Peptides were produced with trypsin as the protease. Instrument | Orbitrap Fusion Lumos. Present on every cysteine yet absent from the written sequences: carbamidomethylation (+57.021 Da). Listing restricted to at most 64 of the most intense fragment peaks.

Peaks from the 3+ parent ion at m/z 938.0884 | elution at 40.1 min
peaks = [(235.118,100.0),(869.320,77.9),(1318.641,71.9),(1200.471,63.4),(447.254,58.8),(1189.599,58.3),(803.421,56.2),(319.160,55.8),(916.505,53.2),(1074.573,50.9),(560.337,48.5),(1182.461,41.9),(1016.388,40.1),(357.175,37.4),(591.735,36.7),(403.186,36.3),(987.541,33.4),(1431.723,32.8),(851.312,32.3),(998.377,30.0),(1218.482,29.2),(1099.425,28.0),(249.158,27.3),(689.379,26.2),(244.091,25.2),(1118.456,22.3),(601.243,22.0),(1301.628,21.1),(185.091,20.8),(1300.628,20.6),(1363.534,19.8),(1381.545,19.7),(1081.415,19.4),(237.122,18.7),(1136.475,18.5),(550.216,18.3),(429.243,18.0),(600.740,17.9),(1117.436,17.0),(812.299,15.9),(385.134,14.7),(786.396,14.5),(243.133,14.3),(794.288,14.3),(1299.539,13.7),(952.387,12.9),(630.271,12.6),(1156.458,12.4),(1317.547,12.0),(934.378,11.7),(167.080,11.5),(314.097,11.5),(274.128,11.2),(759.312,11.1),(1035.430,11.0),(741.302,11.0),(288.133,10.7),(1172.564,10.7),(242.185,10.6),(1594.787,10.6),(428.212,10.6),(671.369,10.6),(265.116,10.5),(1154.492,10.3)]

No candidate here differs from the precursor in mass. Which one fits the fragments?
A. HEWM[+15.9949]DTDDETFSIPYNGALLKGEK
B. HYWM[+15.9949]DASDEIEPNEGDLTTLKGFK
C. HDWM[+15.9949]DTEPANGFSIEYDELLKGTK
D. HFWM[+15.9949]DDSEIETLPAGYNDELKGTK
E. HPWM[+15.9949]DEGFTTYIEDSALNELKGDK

E, that is, HPWM[+15.9949]DEGFTTYIEDSALNELKGDK. The b and y ion matches total 0 for A, 0 for B, 2 for C, 0 for D and 19 for E.

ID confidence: 0.99
Fragment ions: 235.118 (b2), 237.122 (int(TY-28)), 242.185 (int(LK)), 243.133 (int(IE)), 244.091 (int(NE)), 265.116 (int(TY)), 319.160 (y3), 357.175 (int(LNE)), 403.186 (b3-18), 428.212 (int(ALNE)), 429.243 (y4-18), 447.254 (y4), 550.216 (b4-18), 560.337 (y5), 600.740 (b10-18^2), 601.243 (b10-18^2 iso1), 671.369 (y6-18), 689.379 (y6), 786.396 (y7-17), 794.288 (b6-18), 803.421 (y7), 812.299 (b6), 851.312 (b7-18), 869.320 (b7), 916.505 (y8), 952.387 (b8-64), 987.541 (y9), 998.377 (b8-18), 1016.388 (b8), 1074.573 (y10), 1099.425 (b9-18), 1117.436 (b9), 1118.456 (b19-17^2), 1154.492 (b10-64), 1172.564 (y11-17), 1189.599 (y11), 1200.471 (b10-18), 1218.482 (b10), 1300.628 (y12-18), 1301.628 (y12-18 iso1), 1317.547 (b11-64), 1318.641 (y12), 1363.534 (b11-18), 1381.545 (b11), 1431.723 (y13), 1594.787 (y14)